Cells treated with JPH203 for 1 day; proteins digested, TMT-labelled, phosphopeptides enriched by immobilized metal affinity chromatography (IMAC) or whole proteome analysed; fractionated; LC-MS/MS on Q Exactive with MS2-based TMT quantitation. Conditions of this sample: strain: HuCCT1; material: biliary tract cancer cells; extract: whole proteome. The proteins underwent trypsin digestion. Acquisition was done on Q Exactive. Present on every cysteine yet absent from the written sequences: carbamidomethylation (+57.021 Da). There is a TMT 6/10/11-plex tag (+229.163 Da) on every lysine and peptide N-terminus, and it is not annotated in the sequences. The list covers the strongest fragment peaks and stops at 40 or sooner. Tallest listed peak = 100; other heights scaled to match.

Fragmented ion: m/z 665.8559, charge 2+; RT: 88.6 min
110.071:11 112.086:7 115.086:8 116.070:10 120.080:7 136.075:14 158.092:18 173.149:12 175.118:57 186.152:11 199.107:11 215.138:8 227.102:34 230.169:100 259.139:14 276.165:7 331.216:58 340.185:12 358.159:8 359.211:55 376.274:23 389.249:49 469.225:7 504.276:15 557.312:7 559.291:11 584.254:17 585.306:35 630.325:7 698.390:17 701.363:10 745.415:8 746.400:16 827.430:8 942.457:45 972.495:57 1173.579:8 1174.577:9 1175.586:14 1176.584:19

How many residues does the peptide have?
9 amino acid residues.

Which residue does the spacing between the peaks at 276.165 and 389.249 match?
Between the peaks lies a gap of 113.084, matching leucine or isoleucine (L/I), for which the residue mass is 113.084.

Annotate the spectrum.
175.118,y1 +R
276.165,y2 +T
389.249,y3 +L
504.276,y4 +D
746.400,y6 +LE
972.495,y8 +PE
359.211,b1 +E
585.306,b3 +PE
698.390,b4 +L
827.430,b5 +E
942.457,b6 +D
158.092,y1-NH3
259.139,y2-NH3
331.216,a1
557.312,a3
199.107,internal-PE-CO
215.138,internal-LT
227.102,internal-PE
340.185,internal-PEL
358.159,internal-LED
469.225,internal-PELE
584.254,internal-PELED
112.086,Imm-R-NH3
230.169,tag ion

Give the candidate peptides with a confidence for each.
EPELEDLTR [99%]